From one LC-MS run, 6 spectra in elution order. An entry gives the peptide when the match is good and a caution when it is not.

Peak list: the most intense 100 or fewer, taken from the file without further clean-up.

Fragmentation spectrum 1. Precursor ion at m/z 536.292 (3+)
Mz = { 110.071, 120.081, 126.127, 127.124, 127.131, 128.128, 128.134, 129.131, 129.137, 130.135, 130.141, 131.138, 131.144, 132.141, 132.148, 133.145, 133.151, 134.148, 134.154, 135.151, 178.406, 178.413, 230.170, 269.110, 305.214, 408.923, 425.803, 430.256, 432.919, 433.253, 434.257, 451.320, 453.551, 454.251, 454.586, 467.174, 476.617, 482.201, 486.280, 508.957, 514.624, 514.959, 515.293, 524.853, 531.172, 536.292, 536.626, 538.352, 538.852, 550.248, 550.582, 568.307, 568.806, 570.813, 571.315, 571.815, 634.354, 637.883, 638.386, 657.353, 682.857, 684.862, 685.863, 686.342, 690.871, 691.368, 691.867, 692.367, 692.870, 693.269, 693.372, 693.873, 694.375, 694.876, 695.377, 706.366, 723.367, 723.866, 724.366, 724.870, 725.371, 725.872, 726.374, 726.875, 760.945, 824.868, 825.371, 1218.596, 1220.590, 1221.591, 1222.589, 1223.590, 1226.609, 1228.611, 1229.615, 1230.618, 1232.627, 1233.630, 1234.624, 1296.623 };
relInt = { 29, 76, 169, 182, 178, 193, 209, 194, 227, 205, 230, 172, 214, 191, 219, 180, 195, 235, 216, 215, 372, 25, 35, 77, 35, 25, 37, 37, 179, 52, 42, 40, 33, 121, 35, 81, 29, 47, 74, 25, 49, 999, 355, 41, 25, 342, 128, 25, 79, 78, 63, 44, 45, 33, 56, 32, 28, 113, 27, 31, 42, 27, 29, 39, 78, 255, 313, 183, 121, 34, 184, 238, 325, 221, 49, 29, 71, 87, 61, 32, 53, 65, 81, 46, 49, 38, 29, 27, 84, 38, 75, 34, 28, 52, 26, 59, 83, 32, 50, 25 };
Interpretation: (tmtpro)-K(tmtpro)LPEM(ox)DID plus a sodium ion in place of a proton (+21.982 Da), site not determined, weak
Assigned peaks:
* 126.127 = reporter ion
* 127.124 = reporter ion
* 127.131 = reporter ion
* 128.128 = reporter ion
* 128.134 = reporter ion
* 129.131 = reporter ion
* 129.137 = reporter ion
* 130.135 = reporter ion
* 130.141 = reporter ion
* 131.138 = reporter ion
* 131.144 = reporter ion
* 132.141 = reporter ion
* 132.148 = reporter ion
* 133.145 = reporter ion
* 133.151 = reporter ion
* 134.148 = reporter ion
* 134.154 = reporter ion
* 135.151 = reporter ion
* 269.110 = y2
* 305.214 = cleaved tag
* 425.803 = b2²⁺
* 467.174 = y4-CH4SO
* 514.959 = precursor-CH4SO³⁺
* 515.293 = precursor-CH4SO³⁺ 13C
* 531.172 = y4
* 536.292 = precursor³⁺
* 536.626 = precursor³⁺ 13C
* 538.852 = b4²⁺
* 693.269 = y6-CH4SO

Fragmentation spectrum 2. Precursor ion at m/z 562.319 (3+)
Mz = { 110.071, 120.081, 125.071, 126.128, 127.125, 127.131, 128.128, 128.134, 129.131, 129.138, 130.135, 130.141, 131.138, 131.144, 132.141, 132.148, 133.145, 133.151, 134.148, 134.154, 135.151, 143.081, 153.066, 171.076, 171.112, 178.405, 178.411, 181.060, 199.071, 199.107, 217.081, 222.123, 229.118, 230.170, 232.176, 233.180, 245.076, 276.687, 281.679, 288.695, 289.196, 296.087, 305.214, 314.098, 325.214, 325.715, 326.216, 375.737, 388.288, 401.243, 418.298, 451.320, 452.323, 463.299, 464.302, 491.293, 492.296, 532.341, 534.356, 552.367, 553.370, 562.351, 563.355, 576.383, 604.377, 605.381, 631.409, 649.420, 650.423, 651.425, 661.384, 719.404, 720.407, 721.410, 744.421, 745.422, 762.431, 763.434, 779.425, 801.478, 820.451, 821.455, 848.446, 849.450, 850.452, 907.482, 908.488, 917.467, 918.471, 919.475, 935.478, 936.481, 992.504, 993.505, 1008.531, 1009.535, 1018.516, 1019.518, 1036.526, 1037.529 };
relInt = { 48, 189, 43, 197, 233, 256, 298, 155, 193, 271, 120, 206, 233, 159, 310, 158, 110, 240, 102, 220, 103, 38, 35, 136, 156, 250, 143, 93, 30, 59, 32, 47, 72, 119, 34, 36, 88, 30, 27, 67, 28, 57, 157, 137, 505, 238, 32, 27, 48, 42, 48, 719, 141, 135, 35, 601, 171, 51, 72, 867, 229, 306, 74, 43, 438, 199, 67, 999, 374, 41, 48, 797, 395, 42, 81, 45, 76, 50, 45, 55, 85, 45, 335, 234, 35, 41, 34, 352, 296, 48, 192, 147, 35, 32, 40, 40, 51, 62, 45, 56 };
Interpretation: (tmtpro)-WLDESTPTK(tmtpro), very strong
Protein match: Ubiquitin carboxyl-terminal hydrolase 48 (USP48, Q86UV5); Residues: 497-505
Assigned peaks:
* 126.128 = reporter ion
* 127.125 = reporter ion
* 127.131 = reporter ion
* 128.128 = reporter ion
* 128.134 = reporter ion
* 129.131 = reporter ion
* 129.138 = reporter ion
* 130.135 = reporter ion
* 130.141 = reporter ion
* 131.138 = reporter ion
* 131.144 = reporter ion
* 132.141 = reporter ion
* 132.148 = reporter ion
* 133.145 = reporter ion
* 133.151 = reporter ion
* 134.148 = reporter ion
* 134.154 = reporter ion
* 135.151 = reporter ion
* 171.112 = TP-CO internal
* 199.071 = ES-H2O internal
* 199.107 = TP internal
* 217.081 = ES internal
* 229.118 = LD internal
* 245.076 = DE internal
* 276.687 = y2²⁺
* 305.214 = cleaved tag
* 325.214 = y3²⁺
* 325.715 = y3²⁺ 13C
* 326.216 = y3²⁺ 13C2
* 375.737 = y4²⁺
* 451.320 = y1
* 452.323 = y1 13C
* 463.299 = a1
* 464.302 = a1 13C
* 491.293 = b1
* 492.296 = b1 13C
* 534.356 = y2-H2O
* 552.367 = y2
* 553.370 = y2 13C
* 576.383 = a2
* 604.377 = b2
* 605.381 = b2 13C
* 631.409 = y3-H2O
* 649.420 = y3
* 650.423 = y3 13C
* 651.425 = y3 13C2
* 719.404 = b3
* 720.407 = b3 13C
* 721.410 = b3 13C2
* 820.451 = a4
* 821.455 = a4 13C
* 848.446 = b4
* 849.450 = b4 13C
* 850.452 = b4 13C2
* 907.482 = a5
* 908.488 = a5 13C
* 917.467 = b5-H2O
* 918.471 = b5-H2O 13C
* 919.475 = b5-H2O 13C2
* 935.478 = b5
* 936.481 = b5 13C
* 1008.531 = a6
* 1009.535 = a6 13C
* 1018.516 = b6-H2O
* 1019.518 = b6-H2O 13C
* 1036.526 = b6
* 1037.529 = b6 13C

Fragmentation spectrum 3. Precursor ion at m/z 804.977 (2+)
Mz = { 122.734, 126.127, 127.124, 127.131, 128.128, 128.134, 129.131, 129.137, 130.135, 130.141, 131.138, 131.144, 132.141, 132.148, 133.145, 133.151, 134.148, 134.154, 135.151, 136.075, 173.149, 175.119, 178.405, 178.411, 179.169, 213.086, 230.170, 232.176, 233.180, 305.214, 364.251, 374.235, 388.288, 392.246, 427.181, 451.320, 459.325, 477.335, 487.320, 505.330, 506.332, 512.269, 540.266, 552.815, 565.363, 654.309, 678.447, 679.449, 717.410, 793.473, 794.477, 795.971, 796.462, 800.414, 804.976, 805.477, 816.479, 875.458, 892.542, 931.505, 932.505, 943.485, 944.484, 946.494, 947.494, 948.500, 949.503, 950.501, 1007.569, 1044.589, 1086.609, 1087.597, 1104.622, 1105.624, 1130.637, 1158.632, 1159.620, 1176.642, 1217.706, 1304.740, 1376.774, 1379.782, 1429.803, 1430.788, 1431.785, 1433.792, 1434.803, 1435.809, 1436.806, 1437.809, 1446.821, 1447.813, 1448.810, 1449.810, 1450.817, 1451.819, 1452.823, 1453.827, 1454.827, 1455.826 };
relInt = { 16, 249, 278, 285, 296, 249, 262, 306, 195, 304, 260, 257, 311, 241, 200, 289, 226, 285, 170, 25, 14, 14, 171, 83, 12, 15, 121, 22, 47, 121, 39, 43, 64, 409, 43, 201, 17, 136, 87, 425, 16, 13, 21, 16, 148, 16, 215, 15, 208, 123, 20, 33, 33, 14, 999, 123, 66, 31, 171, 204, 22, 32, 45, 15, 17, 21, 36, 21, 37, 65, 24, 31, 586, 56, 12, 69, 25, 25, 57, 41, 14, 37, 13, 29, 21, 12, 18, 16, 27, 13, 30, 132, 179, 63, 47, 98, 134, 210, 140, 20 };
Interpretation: (tmtpro)-SIPDVDLNK(tmtpro), very strong
Protein match: Mitogen-activated protein kinase kinase kinase 4 (MAP3K4, Q9Y6R4); Residues: 178-186
Assigned peaks:
* 126.127 = reporter ion
* 127.124 = reporter ion
* 127.131 = reporter ion
* 128.128 = reporter ion
* 128.134 = reporter ion
* 129.131 = reporter ion
* 129.137 = reporter ion
* 130.135 = reporter ion
* 130.141 = reporter ion
* 131.138 = reporter ion
* 131.144 = reporter ion
* 132.141 = reporter ion
* 132.148 = reporter ion
* 133.145 = reporter ion
* 133.151 = reporter ion
* 134.148 = reporter ion
* 134.154 = reporter ion
* 135.151 = reporter ion
* 213.086 = PD internal
* 305.214 = cleaved tag
* 364.251 = a1
* 392.246 = b1
* 427.181 = PDVD internal
* 451.320 = y1
* 477.335 = a2
* 487.320 = b2-H2O
* 505.330 = b2
* 506.332 = b2 13C
* 540.266 = PDVDL internal
* 552.815 = y7²⁺
* 565.363 = y2
* 654.309 = PDVDLN internal
* 678.447 = y3
* 679.449 = y3 13C
* 717.410 = b4
* 793.473 = y4
* 794.477 = y4 13C
* 795.971 = precursor-H2O²⁺
* 796.462 = precursor-NH3²⁺
* 804.976 = precursor²⁺
* 805.477 = precursor²⁺ 13C
* 816.479 = b5
* 892.542 = y5
* 931.505 = b6
* 932.505 = b6 13C
* 1007.569 = y6
* 1044.589 = b7
* 1086.609 = y7-H2O
* 1087.597 = y7-NH3
* 1104.622 = y7
* 1105.624 = y7 13C
* 1130.637 = a8
* 1158.632 = b8
* 1217.706 = y8

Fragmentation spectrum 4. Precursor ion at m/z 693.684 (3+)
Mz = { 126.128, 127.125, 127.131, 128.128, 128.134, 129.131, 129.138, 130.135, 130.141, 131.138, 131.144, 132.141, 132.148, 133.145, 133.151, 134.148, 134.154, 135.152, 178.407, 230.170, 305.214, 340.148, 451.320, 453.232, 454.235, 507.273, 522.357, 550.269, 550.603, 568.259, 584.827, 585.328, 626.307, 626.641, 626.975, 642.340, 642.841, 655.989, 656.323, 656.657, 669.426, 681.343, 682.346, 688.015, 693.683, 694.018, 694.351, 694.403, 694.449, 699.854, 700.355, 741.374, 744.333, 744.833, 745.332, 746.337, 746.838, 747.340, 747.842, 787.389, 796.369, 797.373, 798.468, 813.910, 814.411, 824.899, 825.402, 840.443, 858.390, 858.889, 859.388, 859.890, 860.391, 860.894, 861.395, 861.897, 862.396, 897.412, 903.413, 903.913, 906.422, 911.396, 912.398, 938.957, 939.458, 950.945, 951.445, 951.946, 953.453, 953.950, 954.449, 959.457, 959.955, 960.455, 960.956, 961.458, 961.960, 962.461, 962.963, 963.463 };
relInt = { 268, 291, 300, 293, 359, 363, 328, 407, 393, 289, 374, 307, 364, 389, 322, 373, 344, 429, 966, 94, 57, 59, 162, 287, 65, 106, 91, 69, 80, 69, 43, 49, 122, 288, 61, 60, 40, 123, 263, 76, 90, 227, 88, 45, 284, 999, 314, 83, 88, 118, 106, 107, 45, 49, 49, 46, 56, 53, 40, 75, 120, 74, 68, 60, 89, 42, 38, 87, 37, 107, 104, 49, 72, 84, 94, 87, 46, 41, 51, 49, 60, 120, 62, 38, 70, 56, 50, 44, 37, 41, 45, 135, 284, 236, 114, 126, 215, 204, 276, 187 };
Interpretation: (tmtpro)-SDNK(tmtpro)DDDIDIDAI with a sodium ion in place of a proton (+21.982 Da) (unlocalised), strong
Protein match: Eukaryotic translation initiation factor 5 (EIF5, P55010); Residues: 419-431
Assigned peaks:
* 126.128 = reporter ion
* 127.125 = reporter ion
* 127.131 = reporter ion
* 128.128 = reporter ion
* 128.134 = reporter ion
* 129.131 = reporter ion
* 129.138 = reporter ion
* 130.135 = reporter ion
* 130.141 = reporter ion
* 131.138 = reporter ion
* 131.144 = reporter ion
* 132.141 = reporter ion
* 132.148 = reporter ion
* 133.145 = reporter ion
* 133.151 = reporter ion
* 134.148 = reporter ion
* 134.154 = reporter ion
* 135.152 = reporter ion
* 305.214 = cleaved tag
* 340.148 = y3
* 453.232 = y4
* 454.235 = y4 13C
* 507.273 = b2
* 568.259 = y5
* 584.827 = b5²⁺
* 585.328 = b5²⁺ 13C
* 642.340 = b6²⁺
* 642.841 = b6²⁺ 13C
* 681.343 = y6
* 682.346 = y6 13C
* 688.015 = precursor-NH3³⁺
* 693.683 = precursor³⁺
* 699.854 = b7²⁺
* 700.355 = b7²⁺ 13C
* 796.369 = y7
* 797.373 = y7 13C
* 813.910 = b9²⁺
* 814.411 = b9²⁺ 13C
* 911.396 = y8
* 912.398 = y8 13C
* 938.957 = b11²⁺
* 939.458 = b11²⁺ 13C

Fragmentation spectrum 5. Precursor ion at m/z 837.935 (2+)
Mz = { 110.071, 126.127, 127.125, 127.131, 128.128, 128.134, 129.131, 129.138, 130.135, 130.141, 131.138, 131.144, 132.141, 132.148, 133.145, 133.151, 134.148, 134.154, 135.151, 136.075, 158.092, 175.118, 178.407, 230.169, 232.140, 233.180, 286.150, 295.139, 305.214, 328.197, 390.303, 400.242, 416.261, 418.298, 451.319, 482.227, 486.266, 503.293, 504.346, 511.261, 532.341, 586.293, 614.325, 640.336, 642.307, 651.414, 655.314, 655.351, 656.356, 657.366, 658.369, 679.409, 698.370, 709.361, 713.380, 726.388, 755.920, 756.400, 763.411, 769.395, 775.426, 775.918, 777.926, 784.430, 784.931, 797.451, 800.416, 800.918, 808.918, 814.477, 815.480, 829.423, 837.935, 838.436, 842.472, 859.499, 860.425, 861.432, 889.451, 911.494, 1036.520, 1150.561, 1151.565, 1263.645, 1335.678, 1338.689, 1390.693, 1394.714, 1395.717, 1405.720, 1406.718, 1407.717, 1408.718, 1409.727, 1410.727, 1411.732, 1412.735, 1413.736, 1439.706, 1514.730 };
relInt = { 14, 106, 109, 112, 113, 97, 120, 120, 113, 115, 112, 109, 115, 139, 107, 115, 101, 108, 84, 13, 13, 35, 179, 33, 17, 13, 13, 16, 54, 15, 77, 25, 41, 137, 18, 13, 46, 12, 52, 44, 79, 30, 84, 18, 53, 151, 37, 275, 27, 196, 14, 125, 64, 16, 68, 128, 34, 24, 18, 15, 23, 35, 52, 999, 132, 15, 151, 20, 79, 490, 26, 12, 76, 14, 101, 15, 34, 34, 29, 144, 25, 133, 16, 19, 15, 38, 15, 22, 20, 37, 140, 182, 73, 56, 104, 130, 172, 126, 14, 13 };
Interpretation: (tmtpro)-INFYC(cam)P(ox)GSALGR, moderate
Assigned peaks:
* 126.127 = reporter ion
* 127.125 = reporter ion
* 127.131 = reporter ion
* 128.128 = reporter ion
* 128.134 = reporter ion
* 129.131 = reporter ion
* 129.138 = reporter ion
* 130.135 = reporter ion
* 130.141 = reporter ion
* 131.138 = reporter ion
* 131.144 = reporter ion
* 132.141 = reporter ion
* 132.148 = reporter ion
* 133.145 = reporter ion
* 133.151 = reporter ion
* 134.148 = reporter ion
* 134.154 = reporter ion
* 135.151 = reporter ion
* 136.075 = immonium Y
* 158.092 = y1-NH3
* 175.118 = y1
* 232.140 = y2
* 305.214 = cleaved tag
* 328.197 = y3-NH3
* 390.303 = a1
* 416.261 = y4
* 418.298 = b1
* 486.266 = y5-NH3
* 503.293 = y5
* 504.346 = a2
* 532.341 = b2
* 651.414 = a3
* 655.351 = y7-H2O
* 656.356 = y7-H2O 13C
* 679.409 = b3
* 814.477 = a4
* 815.480 = a4 13C
* 829.423 = precursor-NH3²⁺
* 837.935 = precursor²⁺
* 838.436 = precursor²⁺ 13C
* 842.472 = b4

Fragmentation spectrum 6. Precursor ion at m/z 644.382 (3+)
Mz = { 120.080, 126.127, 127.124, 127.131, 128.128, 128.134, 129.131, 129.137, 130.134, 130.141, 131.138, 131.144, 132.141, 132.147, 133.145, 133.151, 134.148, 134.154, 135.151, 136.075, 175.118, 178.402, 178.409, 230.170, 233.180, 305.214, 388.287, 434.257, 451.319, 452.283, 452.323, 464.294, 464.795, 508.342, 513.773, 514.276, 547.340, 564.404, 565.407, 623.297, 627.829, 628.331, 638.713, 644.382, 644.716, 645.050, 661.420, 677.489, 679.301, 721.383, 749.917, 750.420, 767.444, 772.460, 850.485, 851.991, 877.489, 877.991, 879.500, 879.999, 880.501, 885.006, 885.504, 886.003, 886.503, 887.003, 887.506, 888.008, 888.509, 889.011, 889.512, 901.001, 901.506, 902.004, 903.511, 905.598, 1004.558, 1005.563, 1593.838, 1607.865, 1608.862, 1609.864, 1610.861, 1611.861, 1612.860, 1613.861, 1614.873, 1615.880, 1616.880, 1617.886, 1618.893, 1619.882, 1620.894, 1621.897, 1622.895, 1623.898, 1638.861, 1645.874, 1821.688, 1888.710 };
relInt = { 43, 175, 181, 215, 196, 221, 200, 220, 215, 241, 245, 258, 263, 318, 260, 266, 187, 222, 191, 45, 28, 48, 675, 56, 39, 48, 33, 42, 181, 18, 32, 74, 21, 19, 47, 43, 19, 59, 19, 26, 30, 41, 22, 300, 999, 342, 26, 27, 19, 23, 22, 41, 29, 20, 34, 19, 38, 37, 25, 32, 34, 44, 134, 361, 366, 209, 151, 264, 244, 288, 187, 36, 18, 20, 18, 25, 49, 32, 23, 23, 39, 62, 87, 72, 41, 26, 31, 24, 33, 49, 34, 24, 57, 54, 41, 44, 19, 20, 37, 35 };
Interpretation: (tmtpro)-ELTLQDVELLK(tmtpro) plus a sodium ion in place of a proton (+21.982 Da), site not determined, weak
Assigned peaks:
* 126.127 = reporter ion
* 127.124 = reporter ion
* 127.131 = reporter ion
* 128.128 = reporter ion
* 128.134 = reporter ion
* 129.131 = reporter ion
* 129.137 = reporter ion
* 130.134 = reporter ion
* 130.141 = reporter ion
* 131.138 = reporter ion
* 131.144 = reporter ion
* 132.141 = reporter ion
* 132.147 = reporter ion
* 133.145 = reporter ion
* 133.151 = reporter ion
* 134.148 = reporter ion
* 134.154 = reporter ion
* 135.151 = reporter ion
* 305.214 = cleaved tag
* 434.257 = b1
* 451.319 = y1
* 452.323 = y1 13C
* 464.294 = y5²⁺
* 464.795 = y5²⁺ 13C
* 547.340 = b2
* 564.404 = y2
* 565.407 = y2 13C
* 644.382 = precursor³⁺
* 677.489 = y3
* 1004.558 = b6
* 1005.563 = b6 13C

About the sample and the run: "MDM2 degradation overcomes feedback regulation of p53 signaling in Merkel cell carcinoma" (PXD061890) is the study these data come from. The biological source of the sample is Homo sapiens. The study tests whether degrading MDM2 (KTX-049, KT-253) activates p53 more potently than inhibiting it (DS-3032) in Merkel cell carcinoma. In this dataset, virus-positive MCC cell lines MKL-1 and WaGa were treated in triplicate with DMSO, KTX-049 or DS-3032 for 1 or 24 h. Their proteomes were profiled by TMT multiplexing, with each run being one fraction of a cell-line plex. Protease: trypsin. Precursors were fragmented using HCD; instrument: Orbitrap Fusion Lumos.